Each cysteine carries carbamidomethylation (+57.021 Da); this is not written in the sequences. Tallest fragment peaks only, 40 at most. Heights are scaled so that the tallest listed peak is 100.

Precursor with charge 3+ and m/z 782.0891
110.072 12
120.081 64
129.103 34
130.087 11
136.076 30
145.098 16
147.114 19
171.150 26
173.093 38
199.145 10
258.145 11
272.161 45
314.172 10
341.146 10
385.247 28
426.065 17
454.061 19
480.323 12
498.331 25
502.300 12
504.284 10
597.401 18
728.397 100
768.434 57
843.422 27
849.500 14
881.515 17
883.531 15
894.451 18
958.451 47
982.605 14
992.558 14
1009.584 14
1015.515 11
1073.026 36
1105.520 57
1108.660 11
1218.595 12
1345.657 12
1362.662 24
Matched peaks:
| m/z | ion |
|---|---|
| 147.11 | y1 +K |
| 502.30 | y4 +NLQ |
| 728.40 | y6 +PE |
| 843.42 | y7 +D |
| 958.45 | y8 +D |
| 1105.52 | y9 +F |
| 1218.60 | y10 +L |
| 1362.66 | y12 +GS |
| 173.09 | b2 +TA |
| 272.16 | b3 +V |
| 385.25 | b4 +L |
| 498.33 | b5 +L |
| 597.40 | b6 +V |
| 883.53 | b9 +TAN |
| 982.61 | b10 +V |
| 129.10 | y1-H2O |
| 130.09 | y1-NH3 |
| 258.15 | y2-NH3 |
| 480.32 | b5-H2O |
| 145.10 | a2 |
| 341.15 | int PEN |
| 120.08 | immonium F |
Peptide: TAVLLVTANVGSLFDDPENLQK (very strong)
Formula: C104H170N26O35
Mass error: +5.7 ppm
Protein's organism: Homo sapiens
Precursor neutral mass: 2343.245 Da

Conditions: Sampled organism(s): Homo sapiens. The method of fragmentation was HCD.